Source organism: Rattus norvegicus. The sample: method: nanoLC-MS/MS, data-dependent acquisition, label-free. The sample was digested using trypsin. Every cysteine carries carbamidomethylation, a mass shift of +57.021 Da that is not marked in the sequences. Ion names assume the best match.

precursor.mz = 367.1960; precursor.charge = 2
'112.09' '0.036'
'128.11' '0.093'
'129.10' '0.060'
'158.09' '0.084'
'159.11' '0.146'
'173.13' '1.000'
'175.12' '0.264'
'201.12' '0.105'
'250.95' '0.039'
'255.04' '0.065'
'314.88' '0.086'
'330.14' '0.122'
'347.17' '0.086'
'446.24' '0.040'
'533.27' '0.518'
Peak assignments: y1 (175.12) | y3 (347.17) | y4 (446.24) | y5 (533.27) | b2 (201.12) | y1-NH3 (158.09) | y3-NH3 (330.14) | a2 (173.13) | imm R-NH3 (112.09)
Proposed sequence: SISVGDR [98%]
Modified residues: none | Molecular formula: C29H52N10O12 | Mass error: +1.1 ppm | Explained intensity: 82% | Backbone bonds with an ion: 4 of 6 | Neutral mass: 732.377 Da | Stretches of unproven order: S1-I2, G5-D6